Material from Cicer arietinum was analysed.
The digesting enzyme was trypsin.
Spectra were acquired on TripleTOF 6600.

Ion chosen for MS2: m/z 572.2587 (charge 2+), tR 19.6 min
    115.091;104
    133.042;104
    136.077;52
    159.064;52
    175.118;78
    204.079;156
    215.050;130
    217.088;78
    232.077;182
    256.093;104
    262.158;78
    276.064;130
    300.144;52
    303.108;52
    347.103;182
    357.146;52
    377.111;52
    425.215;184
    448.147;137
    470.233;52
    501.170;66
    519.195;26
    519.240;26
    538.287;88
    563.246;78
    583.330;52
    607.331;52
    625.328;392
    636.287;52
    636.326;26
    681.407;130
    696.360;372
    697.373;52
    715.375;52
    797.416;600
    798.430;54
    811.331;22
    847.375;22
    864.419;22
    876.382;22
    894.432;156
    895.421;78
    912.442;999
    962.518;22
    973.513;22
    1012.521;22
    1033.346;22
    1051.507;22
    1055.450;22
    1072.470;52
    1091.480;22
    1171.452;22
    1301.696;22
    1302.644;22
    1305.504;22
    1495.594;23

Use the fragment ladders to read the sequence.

Since the precursor at m/z 572.2587 has charge 2+, its neutral mass is 1142.503 Da.

y ladder from the C-terminus, baseline water + proton = 19.018:
y1 175.118: +156.100 = R
y3 425.215: +250.097 = a gap that fits S + Y (order open)
y5 625.328: +200.113 = a gap that fits L/I + S, or T + V (order open)
y6 696.360: +71.032 = A
y7 797.416: +101.056 = T
y8 912.442: +115.026 = D
y9 1072.470: +160.028 = C(+57.02)
MH+ exceeds the last y ion by 71.04, corresponding to A

b series from the N-terminal end, starting value H+ (1.007):
b2 232.077: +231.070 = a gap that fits A + C(+57.02) (order open)
b3 347.103: +115.026 = D
b4 448.147: +101.044 = T
b5 519.195: +71.048 = A

Together the steps give AC[+57.0215]DTA(200.113 Da)(250.097 Da)R, with each open stretch written as its mass.

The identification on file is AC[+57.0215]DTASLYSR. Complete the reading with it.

200.113 Da is SL, whose residues add up to 200.116.
250.097 Da is YS, whose residues add up to 250.095.
Calculated mass 1142.503 Da; observed 1142.503 Da.

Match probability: 0.99
Peak assignments:
133.04,imm C(cam)
136.08,imm Y
175.12,y(1)
204.08,a(2)
232.08,b(2)
276.06,internal C[+57.0215]D
347.10,b(3)
377.11,internal C[+57.0215]DT
425.22,y(3)
448.15,b(4)
501.17,b(5)-H2O
519.20,b(5)
563.25,precursor-H2O^2
607.33,y(5)-H2O
625.33,y(5)
696.36,y(6)
797.42,y(7)
894.43,y(8)-H2O
895.42,y(8)-NH3
912.44,y(8)
1055.45,y(9)-NH3
1072.47,y(9)